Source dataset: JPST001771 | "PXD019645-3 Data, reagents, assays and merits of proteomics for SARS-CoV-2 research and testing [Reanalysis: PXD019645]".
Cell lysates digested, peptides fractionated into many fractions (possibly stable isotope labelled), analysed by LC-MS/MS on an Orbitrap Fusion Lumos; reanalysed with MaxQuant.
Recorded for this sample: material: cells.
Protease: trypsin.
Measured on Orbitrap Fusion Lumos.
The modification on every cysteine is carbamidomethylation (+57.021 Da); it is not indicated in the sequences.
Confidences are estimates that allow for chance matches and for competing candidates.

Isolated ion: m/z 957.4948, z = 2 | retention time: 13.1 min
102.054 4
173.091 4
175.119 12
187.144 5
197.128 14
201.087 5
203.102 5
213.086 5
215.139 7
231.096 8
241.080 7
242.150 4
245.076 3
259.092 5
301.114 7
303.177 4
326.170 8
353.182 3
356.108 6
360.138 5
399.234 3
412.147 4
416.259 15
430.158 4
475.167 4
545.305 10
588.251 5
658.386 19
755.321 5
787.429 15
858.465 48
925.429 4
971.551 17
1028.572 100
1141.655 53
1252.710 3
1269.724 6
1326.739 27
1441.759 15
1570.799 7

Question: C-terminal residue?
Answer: R, that is, arginine.

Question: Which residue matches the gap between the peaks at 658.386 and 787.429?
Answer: Subtraction gives 129.043, which matches the residue mass of glutamate (E) (129.043).

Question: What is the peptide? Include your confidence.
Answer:
1. LTEEDGQLGIAELELQR [0.99]

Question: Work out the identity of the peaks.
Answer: imm(E) at 102.054 | internal-AE-28 at 173.091 | y1 at 175.119 | a2 at 187.144 | b2-18 at 197.128 | internal-AE at 201.087 | internal-TE-28 at 203.102 | internal-TE-18 at 213.086 | b2 at 215.139 | internal-TE at 231.096 | internal-EE-18 at 241.080 | internal-QL at 242.150 | internal-ED at 245.076 | internal-EE at 259.092 | internal-DGQ at 301.114 | y2 at 303.177 | b3-18 at 326.170 | internal-TEE at 360.138 | y3-17 at 399.234 | y3 at 416.259 | internal-EDGQ at 430.158 | internal-TEED at 475.167 | y4 at 545.305 | b5 at 588.251 | y5 at 658.386 | b7-18 at 755.321 | y6 at 787.429 | y7 at 858.465 | b9-18 at 925.429 | y8 at 971.551 | y9 at 1028.572 | y10 at 1141.655 | y11 at 1269.724 | y12 at 1326.739 | y13 at 1441.759 | y14 at 1570.799

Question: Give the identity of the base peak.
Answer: m/z 1028.572 = y9; the last 9 residues (GIAELELQR), charge 1+.

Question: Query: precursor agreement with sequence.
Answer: The computed m/z is 957.4944; the error is therefore +0.4 ppm.

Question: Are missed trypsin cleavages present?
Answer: Count: 0.

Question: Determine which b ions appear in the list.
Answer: b2 and b5.